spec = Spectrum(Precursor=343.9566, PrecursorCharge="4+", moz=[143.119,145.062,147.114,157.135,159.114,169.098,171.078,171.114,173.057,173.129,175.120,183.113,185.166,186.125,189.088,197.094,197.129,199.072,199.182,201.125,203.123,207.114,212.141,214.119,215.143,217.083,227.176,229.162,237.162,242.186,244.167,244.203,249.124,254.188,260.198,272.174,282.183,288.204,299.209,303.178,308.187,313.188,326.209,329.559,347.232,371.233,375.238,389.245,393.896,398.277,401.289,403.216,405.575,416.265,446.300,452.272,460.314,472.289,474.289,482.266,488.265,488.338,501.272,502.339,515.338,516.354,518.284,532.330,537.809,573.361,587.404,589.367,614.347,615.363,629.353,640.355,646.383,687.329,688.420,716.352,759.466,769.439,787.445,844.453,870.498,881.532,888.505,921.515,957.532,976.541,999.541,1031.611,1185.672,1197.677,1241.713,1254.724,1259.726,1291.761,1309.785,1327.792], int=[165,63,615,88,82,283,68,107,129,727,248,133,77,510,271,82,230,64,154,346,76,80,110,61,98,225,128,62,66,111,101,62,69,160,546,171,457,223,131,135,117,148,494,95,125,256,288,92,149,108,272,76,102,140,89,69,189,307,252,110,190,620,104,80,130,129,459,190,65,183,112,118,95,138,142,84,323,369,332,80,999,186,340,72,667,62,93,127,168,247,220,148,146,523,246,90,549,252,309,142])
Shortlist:
* [+57.0215]-LKVSELKEELK (prob. 70%)
* LK[+57.0215]VSELKEELK (prob. 15%)
Organism: Homo sapiens; Neutral mass: 1371.797 Da
Identified fragments, taking the likeliest candidate: 147.11 is y1, 260.20 is y2, 389.25 is y3, 518.28 is y4, 646.38 is y5, 759.47 is y6, 888.51 is y7, 537.81 is y9^2, 171.11 is b1, 299.21 is b2, 398.28 is b3, 614.35 is b5, 242.19 is y2-H2O, 371.23 is y3-H2O, 629.35 is y5-NH3, 870.50 is y7-H2O, 957.53 is y8-H2O, 1185.67 is y10-NH3, 282.18 is b2-NH3, 143.12 is a1

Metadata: Sample source (organism): Homo sapiens. Digestion protease: trypsin. Acquisition instrument: Orbitrap Exploris 480. Peaks come from MaxQuant's processed lists, in which most multiply charged fragments are given as 1+.